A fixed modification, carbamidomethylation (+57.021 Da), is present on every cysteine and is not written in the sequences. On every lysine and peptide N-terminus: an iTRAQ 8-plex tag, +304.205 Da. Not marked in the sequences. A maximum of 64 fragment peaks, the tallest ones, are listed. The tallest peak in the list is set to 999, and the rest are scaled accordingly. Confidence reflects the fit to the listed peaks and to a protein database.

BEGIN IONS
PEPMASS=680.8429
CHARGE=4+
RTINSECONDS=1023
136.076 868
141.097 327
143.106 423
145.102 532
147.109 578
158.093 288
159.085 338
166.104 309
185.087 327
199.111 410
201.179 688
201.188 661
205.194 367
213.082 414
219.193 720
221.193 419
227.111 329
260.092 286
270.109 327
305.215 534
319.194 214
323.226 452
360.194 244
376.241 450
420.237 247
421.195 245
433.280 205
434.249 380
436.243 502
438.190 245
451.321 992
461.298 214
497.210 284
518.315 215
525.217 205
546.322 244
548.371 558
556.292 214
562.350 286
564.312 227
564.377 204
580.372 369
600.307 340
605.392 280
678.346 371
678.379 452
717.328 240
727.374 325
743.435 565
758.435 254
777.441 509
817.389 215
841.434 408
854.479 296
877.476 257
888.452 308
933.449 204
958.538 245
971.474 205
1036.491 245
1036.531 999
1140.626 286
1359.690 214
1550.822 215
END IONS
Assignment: ASTNVSGDVPESSGGLSQYEK
How sure: 90%
Modified residues: only the fixed ones
Formula: C101[13C]14H186N30[15N]2O43
Mass error: -12.4 ppm
Share of listed intensity explained: 32%
Bonds covered: 9 of 20
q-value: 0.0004
Observed mass: 2719.342 Da
Residues the ladder does not order: A1-N4, S6-D8, V9-E11, S12-L16
Marked peaks:
451.321,y1
580.372,y2
743.435,y3
436.243,y4^2
958.538,y5
1359.690,y10
678.379,b4
777.441,b5
1036.531,b8
562.350,y2-H2O
854.479,y4-NH3
556.292,y7-NH3^2
546.322,b3-H2O
260.092,int. SGD
136.076,immonium Y
305.215,whole tag

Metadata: Organism: Arachis hypogaea. Sample conditions: run type: fraction series; material: shell; extract: high-pH reversed-phase peptide fraction; itraq channels: mixed treatment conditions. The digesting enzyme was trypsin. Data were collected on TripleTOF 5600.